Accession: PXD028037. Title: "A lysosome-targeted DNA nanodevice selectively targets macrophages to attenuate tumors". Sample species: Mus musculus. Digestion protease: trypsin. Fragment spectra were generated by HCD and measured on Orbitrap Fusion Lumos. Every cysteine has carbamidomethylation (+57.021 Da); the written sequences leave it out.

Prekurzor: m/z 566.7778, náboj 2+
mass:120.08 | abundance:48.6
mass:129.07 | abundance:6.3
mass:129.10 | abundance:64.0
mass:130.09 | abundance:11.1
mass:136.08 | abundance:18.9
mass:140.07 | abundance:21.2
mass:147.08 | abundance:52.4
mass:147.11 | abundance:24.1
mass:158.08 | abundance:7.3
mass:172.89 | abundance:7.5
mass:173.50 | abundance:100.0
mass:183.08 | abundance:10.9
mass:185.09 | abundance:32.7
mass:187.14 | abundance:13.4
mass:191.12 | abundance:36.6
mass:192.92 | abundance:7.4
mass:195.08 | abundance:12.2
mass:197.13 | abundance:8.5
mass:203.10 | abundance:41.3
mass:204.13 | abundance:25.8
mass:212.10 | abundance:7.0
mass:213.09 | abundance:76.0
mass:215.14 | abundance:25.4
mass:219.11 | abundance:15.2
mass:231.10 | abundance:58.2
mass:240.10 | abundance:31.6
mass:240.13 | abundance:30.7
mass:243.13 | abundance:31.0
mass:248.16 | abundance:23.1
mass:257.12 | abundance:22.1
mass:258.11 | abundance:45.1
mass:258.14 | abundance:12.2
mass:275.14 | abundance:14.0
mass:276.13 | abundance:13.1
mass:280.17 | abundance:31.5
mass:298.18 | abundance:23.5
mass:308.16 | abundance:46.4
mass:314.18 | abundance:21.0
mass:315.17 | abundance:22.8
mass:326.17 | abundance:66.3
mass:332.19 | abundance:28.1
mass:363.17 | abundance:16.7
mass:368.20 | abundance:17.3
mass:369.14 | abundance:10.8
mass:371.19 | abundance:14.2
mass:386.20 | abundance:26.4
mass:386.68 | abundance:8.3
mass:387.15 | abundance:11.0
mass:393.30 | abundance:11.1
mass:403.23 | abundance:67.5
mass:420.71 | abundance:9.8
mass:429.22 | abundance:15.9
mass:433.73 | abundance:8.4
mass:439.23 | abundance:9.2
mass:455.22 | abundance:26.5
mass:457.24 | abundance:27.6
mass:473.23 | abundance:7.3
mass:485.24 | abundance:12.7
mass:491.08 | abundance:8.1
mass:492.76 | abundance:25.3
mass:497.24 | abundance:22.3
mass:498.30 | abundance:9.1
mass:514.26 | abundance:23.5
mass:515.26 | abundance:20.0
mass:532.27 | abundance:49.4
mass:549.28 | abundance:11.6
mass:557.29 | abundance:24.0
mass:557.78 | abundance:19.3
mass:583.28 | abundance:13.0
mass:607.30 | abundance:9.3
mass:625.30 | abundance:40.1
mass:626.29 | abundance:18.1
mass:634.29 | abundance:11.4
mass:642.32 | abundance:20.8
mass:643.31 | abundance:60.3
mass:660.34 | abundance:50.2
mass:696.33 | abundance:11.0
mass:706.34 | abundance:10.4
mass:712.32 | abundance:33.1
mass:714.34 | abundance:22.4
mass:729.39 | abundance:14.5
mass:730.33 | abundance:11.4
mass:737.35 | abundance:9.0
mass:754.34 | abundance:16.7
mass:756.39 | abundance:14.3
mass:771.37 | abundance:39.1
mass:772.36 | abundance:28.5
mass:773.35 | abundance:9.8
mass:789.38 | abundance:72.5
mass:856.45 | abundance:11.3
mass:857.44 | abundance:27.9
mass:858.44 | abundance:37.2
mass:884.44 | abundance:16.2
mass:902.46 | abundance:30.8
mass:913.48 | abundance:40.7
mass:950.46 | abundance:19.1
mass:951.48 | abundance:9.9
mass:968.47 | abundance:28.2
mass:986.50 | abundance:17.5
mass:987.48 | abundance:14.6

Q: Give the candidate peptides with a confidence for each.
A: ETIEQEKQAG [0.99]

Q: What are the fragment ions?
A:
b2-18 213.09
y7 789.38
y4 403.23
b3-18 326.17
y6-17 643.31
b2 231.10
y2 147.08
y6 660.34
y5 532.27
y3-17 258.11
a2 203.10
y7-18 771.37
b7 858.44
b6-18 712.32
internal-IE 243.13
y8 902.46
y7-17 772.36
b8-18 968.47
internal-EKQA 457.24
b4-18 455.22
y4-17 386.20
internal-TI 215.14
y5-18 514.26
y3-18 257.12
y6-18 642.32
y8-18 884.44
internal-IEQ 371.19
y3 275.14
internal-TI-28 187.14
b5-18 583.28
b8-17(2+) 485.24
b6 730.33
internal-EQE 387.15
internal-EQE-18 369.14
b7-18(2+) 420.71
internal-TI-18 197.13
y7-17(2+) 386.68
b4 473.23
y2-18 129.07